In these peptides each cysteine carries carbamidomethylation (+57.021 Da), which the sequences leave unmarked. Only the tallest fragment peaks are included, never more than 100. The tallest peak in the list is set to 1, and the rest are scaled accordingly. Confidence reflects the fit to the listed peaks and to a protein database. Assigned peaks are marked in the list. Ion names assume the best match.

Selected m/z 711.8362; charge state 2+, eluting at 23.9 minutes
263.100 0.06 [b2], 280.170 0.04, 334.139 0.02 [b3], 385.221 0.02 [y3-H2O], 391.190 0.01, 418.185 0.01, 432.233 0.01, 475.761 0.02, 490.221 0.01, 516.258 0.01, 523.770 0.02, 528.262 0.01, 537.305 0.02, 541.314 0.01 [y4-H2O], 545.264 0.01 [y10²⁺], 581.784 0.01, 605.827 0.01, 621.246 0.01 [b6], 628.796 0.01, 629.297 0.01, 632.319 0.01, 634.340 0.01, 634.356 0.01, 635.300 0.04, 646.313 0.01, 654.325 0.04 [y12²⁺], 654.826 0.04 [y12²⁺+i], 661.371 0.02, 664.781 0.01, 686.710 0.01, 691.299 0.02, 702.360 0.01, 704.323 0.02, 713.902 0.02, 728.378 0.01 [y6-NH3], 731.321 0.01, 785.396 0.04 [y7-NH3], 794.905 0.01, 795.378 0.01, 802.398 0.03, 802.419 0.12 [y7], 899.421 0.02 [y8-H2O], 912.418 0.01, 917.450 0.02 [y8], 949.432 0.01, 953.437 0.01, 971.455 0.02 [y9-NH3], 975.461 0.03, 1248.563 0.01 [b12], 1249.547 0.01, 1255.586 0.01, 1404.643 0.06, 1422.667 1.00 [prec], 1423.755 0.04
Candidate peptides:
#1 DFATADGADRIDR (confidence 99%)
Chemical formula: C58H91N19O23 | Monoisotopic mass: 1421.6535 Da | Precursor error: +3.0 ppm | Share of listed intensity explained: 69% | Source protein: Holliday junction branch migration complex subunit RuvB (ruvB, B8H454) | Location: 230-242 | Neutral mass: 1421.658 Da | Residues whose order the peaks leave open: T4-A5, G7-D12

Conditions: Derived from Caulobacter vibrioides NA1000. Sample details: strain: NA1000; material: whole cells. Enzyme used for proteolysis: trypsin. Spectra were acquired on timsTOF Pro.